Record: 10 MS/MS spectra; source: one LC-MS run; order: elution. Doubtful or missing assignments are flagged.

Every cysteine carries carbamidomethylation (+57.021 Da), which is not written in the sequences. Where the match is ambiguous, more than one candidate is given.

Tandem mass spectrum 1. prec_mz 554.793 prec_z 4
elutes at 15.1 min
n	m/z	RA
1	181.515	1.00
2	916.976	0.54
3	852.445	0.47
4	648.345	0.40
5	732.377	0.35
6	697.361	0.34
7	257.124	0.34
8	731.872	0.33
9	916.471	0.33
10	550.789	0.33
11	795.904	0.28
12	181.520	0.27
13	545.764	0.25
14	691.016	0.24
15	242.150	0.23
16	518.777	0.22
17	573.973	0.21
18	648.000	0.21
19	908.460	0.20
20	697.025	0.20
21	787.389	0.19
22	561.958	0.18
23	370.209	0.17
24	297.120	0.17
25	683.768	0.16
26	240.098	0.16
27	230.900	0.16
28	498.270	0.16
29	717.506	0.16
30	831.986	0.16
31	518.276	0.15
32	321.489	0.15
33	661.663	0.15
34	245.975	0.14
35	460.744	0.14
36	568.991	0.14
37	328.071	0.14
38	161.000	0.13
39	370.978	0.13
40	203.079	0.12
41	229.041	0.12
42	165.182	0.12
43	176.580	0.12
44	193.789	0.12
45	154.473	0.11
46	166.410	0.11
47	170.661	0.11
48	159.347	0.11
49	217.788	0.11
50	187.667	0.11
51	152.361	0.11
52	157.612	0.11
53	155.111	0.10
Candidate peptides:
  LQQQIQHQQPGTLTPSQQR (30%)
Peaks accounted for:
b2	242.150
b3	370.209
b4	498.270
y4	518.276

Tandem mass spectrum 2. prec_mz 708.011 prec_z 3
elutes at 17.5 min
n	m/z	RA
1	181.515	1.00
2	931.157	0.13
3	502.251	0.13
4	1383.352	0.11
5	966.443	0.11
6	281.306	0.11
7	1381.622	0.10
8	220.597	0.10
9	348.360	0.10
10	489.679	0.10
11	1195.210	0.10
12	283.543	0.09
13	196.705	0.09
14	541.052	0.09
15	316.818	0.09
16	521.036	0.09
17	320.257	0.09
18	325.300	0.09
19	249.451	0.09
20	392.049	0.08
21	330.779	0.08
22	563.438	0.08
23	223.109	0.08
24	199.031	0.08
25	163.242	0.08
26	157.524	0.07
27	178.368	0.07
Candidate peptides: no reliable match

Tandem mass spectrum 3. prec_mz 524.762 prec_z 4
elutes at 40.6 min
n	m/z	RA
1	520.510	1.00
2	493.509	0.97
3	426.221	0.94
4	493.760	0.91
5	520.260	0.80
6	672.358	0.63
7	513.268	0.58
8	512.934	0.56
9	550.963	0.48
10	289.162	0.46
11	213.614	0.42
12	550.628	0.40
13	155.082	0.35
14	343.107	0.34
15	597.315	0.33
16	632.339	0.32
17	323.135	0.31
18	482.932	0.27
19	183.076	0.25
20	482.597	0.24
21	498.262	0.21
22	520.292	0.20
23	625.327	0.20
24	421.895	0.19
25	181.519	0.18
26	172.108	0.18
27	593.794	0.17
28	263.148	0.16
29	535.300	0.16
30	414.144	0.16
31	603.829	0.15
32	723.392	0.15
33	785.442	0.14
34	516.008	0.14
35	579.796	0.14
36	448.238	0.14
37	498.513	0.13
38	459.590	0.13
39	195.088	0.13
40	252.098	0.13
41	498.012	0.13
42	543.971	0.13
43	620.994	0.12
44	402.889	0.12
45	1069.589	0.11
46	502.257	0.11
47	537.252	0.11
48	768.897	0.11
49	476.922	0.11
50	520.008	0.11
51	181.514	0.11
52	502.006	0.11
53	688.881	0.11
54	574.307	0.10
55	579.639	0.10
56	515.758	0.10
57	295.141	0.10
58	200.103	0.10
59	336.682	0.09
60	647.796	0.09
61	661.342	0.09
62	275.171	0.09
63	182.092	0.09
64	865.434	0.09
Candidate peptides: unidentified

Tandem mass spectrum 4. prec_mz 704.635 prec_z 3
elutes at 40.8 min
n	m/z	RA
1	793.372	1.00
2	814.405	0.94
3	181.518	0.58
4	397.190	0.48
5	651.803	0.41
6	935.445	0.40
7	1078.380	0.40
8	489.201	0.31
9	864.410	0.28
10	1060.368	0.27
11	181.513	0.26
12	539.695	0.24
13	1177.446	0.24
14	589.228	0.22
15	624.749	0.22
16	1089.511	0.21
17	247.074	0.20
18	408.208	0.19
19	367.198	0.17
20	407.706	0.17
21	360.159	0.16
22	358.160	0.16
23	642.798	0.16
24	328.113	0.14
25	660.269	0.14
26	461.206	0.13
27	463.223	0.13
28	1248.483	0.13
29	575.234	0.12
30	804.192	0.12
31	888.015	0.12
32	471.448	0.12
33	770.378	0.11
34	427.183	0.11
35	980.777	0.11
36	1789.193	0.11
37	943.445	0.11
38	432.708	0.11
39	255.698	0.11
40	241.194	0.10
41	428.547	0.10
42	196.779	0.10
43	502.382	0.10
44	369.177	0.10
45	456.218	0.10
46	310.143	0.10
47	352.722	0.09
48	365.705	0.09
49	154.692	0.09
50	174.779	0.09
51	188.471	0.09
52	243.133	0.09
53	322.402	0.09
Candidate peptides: no reliable match

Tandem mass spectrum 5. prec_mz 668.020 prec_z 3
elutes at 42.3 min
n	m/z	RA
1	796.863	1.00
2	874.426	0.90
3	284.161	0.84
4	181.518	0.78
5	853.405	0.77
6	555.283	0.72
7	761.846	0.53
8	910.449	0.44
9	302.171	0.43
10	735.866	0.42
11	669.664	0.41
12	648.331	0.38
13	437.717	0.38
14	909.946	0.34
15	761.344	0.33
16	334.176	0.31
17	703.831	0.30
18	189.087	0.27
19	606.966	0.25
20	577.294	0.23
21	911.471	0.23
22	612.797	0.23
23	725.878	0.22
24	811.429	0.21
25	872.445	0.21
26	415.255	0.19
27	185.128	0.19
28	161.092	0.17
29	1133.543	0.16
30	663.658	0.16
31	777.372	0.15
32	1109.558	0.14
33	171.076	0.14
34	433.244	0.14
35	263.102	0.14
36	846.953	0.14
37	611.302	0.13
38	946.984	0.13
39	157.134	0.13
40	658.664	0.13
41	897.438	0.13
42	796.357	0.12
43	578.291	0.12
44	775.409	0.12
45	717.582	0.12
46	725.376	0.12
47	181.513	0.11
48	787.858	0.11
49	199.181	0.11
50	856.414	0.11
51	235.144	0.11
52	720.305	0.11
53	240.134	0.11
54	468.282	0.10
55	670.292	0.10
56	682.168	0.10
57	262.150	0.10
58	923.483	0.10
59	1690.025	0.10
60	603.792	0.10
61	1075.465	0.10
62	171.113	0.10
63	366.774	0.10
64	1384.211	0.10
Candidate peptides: none found

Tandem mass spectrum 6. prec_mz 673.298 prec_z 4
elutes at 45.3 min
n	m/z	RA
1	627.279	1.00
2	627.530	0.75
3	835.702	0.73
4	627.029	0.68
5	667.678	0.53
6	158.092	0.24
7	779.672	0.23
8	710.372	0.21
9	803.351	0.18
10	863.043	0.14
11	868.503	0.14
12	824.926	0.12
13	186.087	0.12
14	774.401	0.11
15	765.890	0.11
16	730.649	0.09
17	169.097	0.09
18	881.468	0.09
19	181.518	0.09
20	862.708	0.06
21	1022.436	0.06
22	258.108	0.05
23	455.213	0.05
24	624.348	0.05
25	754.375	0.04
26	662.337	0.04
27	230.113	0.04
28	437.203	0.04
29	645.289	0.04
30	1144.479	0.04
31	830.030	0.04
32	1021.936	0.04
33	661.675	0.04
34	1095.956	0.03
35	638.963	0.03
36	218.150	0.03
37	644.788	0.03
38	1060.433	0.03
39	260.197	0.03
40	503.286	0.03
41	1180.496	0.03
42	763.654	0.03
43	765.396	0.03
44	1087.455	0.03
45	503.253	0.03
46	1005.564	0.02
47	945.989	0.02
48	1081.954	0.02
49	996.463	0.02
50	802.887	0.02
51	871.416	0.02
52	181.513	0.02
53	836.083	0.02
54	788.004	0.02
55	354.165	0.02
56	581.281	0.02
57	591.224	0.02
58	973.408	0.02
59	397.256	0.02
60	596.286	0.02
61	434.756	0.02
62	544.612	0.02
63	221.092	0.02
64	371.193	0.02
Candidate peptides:
  NAPAFCDEYDRFNRDVAGEMNAK (35%)
Peaks accounted for:
a2	158.092
b2	186.087
y2	218.150
int AGE	258.108
y13³⁺	503.253
int PAFCD	591.224
y21⁴⁺	627.029
y21⁴⁺ isotope	627.279
y21⁴⁺ 2nd isotope	627.530
y16³⁺	638.963
y22⁴⁺	644.788
y18³⁺	730.649
y13²⁺	754.375
y19³⁺	779.672
y14-H2O²⁺	802.887
y20³⁺	803.351
y21³⁺	835.702

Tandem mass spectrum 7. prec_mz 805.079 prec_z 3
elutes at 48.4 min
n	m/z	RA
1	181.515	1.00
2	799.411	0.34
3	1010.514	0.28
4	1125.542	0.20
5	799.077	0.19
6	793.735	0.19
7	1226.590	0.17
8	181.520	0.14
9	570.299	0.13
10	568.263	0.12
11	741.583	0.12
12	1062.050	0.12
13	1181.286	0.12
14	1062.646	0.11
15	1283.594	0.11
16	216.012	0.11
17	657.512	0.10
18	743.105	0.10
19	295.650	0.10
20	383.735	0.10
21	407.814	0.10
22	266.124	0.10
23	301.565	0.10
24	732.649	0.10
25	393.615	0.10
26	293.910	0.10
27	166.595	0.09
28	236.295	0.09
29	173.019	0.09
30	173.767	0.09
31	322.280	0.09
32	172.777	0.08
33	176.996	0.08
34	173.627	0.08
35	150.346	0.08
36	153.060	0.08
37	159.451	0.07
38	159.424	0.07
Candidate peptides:
  QYAQDKIVIQTDSGSYDLQIK (60%)
Peaks accounted for:
precursor-H2O³⁺	799.077
precursor-NH3³⁺	799.411
y9	1010.514
y10	1125.542
y11	1226.590

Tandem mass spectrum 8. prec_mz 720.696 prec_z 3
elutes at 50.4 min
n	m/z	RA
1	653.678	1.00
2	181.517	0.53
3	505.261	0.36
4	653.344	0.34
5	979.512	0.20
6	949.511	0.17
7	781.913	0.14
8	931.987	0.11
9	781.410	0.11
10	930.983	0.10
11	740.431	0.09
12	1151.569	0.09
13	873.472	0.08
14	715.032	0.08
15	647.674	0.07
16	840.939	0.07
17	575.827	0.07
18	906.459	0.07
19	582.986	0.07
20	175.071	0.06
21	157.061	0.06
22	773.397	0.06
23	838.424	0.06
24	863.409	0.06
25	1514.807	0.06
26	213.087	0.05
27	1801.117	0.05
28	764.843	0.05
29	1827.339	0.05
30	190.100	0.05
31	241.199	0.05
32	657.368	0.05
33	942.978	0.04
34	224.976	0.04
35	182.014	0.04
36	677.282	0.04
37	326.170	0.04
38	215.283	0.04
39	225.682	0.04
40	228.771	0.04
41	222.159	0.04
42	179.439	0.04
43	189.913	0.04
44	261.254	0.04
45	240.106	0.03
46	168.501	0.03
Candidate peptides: none found

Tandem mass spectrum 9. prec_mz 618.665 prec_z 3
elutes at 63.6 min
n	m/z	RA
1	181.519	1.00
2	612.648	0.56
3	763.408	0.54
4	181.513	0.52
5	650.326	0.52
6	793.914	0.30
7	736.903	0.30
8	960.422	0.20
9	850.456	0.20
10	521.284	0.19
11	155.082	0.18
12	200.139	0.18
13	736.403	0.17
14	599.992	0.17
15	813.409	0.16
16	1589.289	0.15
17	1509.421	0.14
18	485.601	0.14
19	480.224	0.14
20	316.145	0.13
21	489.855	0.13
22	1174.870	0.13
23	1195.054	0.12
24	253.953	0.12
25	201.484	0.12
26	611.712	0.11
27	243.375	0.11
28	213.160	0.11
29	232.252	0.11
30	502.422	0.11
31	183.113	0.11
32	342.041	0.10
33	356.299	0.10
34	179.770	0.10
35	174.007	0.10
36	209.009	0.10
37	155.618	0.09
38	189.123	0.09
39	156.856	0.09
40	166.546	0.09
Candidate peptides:
  GPIDCALQTLKNEGPLK (60%)
Peaks accounted for:
b2	155.082
y13²⁺	736.403
y13²⁺ isotope	736.903
y14²⁺	793.914
y15²⁺	850.456

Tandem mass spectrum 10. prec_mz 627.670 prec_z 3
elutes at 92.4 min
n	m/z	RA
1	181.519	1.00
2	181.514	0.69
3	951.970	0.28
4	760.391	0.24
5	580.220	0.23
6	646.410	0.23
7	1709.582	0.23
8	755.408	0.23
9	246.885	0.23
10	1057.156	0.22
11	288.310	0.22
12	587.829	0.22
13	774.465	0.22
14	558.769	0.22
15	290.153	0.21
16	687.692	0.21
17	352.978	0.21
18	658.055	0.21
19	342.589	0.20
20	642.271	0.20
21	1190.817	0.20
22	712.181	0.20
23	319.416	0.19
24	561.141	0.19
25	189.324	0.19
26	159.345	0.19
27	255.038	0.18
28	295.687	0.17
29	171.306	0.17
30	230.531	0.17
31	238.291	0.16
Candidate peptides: unknown

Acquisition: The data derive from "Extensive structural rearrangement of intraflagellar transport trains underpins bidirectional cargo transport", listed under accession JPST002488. This one is from Chlamydomonas reinhardtii. Sample conditions: strain: CC-4422 (dhc1b-3, mt+); genotype: dhc1b-3 temperature-sensitive dynein-2 heavy chain mutant; material: cilia; treatment: 34 °C for 10 hours, in situ DSSO cross-linking; medium: Tris-acetate-phosphate (TAP); extract: DSSO cross-linked peptides, size exclusion chromatography fraction; fraction: SEC C4. Digestion: trypsin. The spectra were recorded on Orbitrap Eclipse.